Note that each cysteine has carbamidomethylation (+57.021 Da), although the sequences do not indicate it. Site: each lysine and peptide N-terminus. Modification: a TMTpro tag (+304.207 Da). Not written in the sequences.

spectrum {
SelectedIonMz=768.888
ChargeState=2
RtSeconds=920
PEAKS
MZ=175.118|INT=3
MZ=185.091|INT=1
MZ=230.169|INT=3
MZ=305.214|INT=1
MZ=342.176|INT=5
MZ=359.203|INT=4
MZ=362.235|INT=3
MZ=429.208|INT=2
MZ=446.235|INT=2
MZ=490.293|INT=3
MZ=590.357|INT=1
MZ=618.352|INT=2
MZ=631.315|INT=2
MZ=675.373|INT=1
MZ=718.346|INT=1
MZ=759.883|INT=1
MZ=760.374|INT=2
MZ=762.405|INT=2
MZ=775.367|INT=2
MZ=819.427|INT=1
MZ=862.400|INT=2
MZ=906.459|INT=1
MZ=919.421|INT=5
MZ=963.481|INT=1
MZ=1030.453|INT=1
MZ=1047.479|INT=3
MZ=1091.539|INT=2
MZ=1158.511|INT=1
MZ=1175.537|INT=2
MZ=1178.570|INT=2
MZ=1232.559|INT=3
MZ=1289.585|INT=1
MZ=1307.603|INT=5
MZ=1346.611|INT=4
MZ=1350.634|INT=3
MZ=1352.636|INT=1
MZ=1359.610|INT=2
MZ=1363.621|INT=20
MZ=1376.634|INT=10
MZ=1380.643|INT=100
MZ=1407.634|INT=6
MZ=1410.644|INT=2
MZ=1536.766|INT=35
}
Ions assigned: y1+ at 175.118, y3+ at 359.203, y4+ at 446.235, y6+ at 631.315, y7+ at 718.346, y8+ at 775.367, y9+ at 862.400, y10+ at 919.421, y11+ at 1047.479, y12+ at 1175.537, b1+ at 362.235, b2+ at 490.293, b3+ at 618.352, b4+ at 675.373, b5+ at 762.405, b6+ at 819.427, b7+ at 906.459, b8+ at 963.481, b9+ at 1091.539, b10+ at 1178.570, y3-NH3+ at 342.176, y4-NH3+ at 429.208, y11-NH3+ at 1030.453, y12-NH3+ at 1158.511, a3+ at 590.357, prec-H2O++ at 759.883, prec-NH3++ at 760.374, prec+ at 1536.766, whole tag at 305.214
Best hit: GQQGSGSGQSPSR
Chance of being right: 0.99
Calculated monoisotopic mass: 1535.7613 Da
Matched intensity: 37%
Cleavages seen: 11 of 12
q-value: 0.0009
Protein match: Hornerin (HRNR, Q86YZ3)
Protein's organism: Homo sapiens
Residues the ladder does not order: P11-S12

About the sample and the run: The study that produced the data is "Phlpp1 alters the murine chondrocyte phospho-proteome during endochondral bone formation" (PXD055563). The sample was obtained from Mus musculus. Sample details: material: chondrocytes; extract: total protein (unenriched); fraction: 02. Proteins were digested with trypsin. The peptides were measured on Orbitrap Fusion Lumos.